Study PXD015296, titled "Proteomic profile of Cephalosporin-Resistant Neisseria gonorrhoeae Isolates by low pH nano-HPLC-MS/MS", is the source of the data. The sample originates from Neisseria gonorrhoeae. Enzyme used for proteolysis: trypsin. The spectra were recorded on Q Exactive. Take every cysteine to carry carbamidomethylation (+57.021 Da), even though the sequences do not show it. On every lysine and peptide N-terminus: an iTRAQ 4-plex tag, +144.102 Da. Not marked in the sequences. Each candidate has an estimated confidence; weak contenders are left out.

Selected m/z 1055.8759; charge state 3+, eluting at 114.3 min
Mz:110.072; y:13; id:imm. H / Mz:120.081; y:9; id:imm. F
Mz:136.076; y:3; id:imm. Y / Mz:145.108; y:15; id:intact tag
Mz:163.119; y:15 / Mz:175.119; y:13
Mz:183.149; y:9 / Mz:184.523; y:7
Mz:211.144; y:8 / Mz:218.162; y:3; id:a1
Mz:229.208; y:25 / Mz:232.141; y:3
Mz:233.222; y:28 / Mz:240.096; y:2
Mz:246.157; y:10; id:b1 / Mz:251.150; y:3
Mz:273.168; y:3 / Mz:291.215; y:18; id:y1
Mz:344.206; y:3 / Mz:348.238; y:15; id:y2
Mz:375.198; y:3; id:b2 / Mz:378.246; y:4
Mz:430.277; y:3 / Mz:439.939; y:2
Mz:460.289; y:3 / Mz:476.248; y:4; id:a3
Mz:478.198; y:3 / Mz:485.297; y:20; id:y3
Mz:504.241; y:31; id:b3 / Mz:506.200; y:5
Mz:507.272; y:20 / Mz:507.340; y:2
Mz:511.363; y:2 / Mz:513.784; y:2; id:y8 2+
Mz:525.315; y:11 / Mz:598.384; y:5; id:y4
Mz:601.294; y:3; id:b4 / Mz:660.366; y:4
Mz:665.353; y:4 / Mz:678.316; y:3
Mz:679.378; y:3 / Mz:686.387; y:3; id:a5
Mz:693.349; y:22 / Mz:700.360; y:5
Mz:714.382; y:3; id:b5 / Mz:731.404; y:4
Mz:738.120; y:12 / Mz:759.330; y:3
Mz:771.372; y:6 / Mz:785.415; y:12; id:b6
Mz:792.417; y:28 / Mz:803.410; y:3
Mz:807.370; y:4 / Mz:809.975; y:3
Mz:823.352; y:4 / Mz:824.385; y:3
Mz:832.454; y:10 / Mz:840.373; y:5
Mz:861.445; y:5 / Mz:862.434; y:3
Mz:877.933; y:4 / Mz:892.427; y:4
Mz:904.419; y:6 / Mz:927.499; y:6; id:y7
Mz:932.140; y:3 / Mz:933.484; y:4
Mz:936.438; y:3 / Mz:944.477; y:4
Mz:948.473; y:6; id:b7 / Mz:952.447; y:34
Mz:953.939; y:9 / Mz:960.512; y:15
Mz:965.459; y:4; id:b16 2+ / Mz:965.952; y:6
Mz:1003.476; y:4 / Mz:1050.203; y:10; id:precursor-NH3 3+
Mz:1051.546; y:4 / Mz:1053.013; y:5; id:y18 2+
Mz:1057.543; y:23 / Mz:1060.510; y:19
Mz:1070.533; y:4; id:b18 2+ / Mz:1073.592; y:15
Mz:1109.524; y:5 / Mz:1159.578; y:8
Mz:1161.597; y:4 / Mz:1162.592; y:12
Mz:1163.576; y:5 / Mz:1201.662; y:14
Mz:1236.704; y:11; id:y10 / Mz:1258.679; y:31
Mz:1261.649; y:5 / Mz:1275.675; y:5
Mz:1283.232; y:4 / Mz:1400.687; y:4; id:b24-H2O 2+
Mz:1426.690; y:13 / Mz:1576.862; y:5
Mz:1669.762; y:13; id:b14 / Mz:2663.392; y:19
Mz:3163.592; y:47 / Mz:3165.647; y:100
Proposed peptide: TEEPIAYLHGGYDGIFPLVEEALHGK and a sodium ion in place of a proton (+21.982 Da), position not fixed by the fragments - 0.90
Probable second peptide in the scan: QAYWVCPLIEESETLQLQTAAETLAR, charge 3, m/z 1055.54; its peaks: 175.12 -> y1, 344.21 -> b2, 460.29 -> y4, 660.37 -> y6, 693.35 -> b4, 731.40 -> y7, 792.42 -> b5, 832.45 -> y8, 952.45 -> b6, 960.51 -> y9, 1073.59 -> y10